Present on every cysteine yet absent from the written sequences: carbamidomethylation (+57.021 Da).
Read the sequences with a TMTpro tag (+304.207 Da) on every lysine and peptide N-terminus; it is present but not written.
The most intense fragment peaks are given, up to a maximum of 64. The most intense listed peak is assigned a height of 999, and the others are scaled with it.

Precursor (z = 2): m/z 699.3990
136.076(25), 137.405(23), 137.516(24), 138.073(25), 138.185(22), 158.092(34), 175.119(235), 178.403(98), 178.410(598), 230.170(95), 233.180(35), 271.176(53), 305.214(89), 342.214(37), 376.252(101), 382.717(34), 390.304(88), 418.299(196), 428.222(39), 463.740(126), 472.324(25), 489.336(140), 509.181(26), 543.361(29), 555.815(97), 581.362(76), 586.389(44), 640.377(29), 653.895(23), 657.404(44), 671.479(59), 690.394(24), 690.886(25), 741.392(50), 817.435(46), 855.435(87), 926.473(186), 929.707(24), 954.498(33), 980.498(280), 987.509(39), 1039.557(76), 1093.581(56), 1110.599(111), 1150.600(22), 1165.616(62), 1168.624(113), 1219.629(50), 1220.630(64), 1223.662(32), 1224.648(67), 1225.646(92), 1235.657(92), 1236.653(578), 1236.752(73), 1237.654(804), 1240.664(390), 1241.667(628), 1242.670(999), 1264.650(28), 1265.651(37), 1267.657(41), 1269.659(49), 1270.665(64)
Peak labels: immonium Y = 136.08, y(1)-NH3 = 158.09, y(1) = 175.12, y(2)-NH3 = 271.18, intact tag = 305.21, y(3)-NH3 = 342.21, a(1) = 390.30, b(1) = 418.30, y(4) = 472.32, internal YCNA = 509.18, y(5) = 543.36, b(2) = 581.36, y(6)-NH3 = 640.38, y(6) = 657.40, prec-H2O++ = 690.39, prec-NH3++ = 690.89, b(3) = 741.39, y(7) = 817.44, b(4) = 855.44, b(5) = 926.47, y(8) = 980.50, b(6) = 1039.56, b(7) = 1110.60
First choice: IYCNALALR
Chance of being right: 0.99
Other possibilities: n/a
Modified residues: only the fixed ones
Calculated mass: 1396.7821 Da
Precursor error: +0.9 ppm
Bond coverage: 8 of 8
Residues the ladder does not order: none

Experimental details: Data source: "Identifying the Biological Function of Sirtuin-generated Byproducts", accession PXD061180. Sample from Homo sapiens. Conditions of this sample: strain: HCT116; material: cell lysate; extract: soluble fraction after 48-58 °C heat gradient; multiplexed treatments: water control, O-acetyl-ADP-ribose, ADP-ribose, nicotinamide, NAD, AMP (1 mM each). The digest was prepared with trypsin. Fragmentation: HCD; instrument: Orbitrap Fusion Lumos.